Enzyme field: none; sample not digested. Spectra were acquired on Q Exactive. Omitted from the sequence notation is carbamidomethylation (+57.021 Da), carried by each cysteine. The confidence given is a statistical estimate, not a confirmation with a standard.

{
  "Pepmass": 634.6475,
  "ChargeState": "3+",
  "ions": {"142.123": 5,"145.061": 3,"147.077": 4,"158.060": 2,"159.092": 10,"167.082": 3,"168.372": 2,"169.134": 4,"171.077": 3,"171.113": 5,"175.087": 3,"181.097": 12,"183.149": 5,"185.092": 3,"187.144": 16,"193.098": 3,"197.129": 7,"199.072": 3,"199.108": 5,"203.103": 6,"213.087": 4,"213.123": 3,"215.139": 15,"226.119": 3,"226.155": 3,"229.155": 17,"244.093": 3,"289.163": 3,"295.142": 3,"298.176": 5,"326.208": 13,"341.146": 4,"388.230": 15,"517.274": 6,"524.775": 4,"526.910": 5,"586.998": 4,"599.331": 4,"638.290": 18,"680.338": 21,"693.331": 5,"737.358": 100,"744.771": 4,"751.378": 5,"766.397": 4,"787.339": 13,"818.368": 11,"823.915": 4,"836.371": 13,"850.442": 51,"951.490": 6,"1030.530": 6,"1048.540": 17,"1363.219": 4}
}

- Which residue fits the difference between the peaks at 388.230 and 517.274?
  The interval measures 129.044 and matches glutamate (E), residue mass 129.043.

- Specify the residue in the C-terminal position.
  It is valine (V).

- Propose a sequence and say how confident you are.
  LTTSSYSNPTIGYENRV, probability 99%

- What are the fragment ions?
  internal IG at 171.113; internal PT-18 at 181.097; internal TT-18 at 185.092; a2 at 187.144; b2-18 at 197.129; internal PT at 199.108; internal TT at 203.103; b2 at 215.139; internal EN at 244.093; b3-18 at 298.176; y3 at 388.230; y4 at 517.274; y9(2+) at 524.775; y5 at 680.338; y6 at 737.358; b8-18 at 836.371; y7 at 850.442; y8 at 951.490; y9-18 at 1030.530; y9 at 1048.540